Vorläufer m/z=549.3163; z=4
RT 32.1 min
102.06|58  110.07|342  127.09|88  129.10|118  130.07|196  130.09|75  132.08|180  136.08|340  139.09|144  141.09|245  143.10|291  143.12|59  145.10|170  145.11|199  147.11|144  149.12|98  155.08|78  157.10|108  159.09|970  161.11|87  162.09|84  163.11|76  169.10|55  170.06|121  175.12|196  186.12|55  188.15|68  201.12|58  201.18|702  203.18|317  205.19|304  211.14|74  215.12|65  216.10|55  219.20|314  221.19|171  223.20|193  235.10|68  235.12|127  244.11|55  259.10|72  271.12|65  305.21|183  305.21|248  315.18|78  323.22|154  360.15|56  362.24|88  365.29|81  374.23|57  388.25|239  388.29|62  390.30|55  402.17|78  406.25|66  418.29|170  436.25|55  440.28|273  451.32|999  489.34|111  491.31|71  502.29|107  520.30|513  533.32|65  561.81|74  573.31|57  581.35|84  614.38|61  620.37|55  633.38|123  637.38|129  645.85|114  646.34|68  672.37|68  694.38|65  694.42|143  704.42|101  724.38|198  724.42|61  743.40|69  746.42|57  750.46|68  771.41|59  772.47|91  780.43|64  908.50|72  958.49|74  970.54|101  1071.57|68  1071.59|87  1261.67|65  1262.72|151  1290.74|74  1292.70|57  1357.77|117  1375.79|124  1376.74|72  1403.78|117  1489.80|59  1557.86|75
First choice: [iTRAQ8plex]-TNLAMMRPALPGWK[iTRAQ8plex], very high
Elemental formula: C85[13C]14H164N26[15N]2O23S2; Calculated monoisotopic mass: 2193.2376 Da; Precursor error: -0.7 ppm; Cleavages seen: 8 of 13; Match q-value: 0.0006; Species: Felis catus; Precursor neutral mass: 2193.236 Da
Interpreted peaks: W immonium = 159.09 | y1 = 451.32 | b2 = 520.30 | b7++ = 561.81 | y2-NH3 = 620.37 | b9++ = 645.85 | y3 = 694.42 | b4 = 704.42 | a10 = 1375.79 | b10 = 1403.78 | b12 = 1557.86

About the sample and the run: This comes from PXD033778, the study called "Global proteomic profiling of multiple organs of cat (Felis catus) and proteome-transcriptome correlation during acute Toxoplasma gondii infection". Sample: Felis catus. Cats were orally infected with Toxoplasma gondii PRU cysts or given PBS, and six organs were harvested on day 7 post-infection. iTRAQ 8-plex proteomics compared infected and control cats in each organ. The sample: time: 7 days post-infection. Protein cleavage by trypsin. Instrument used: TripleTOF 5600.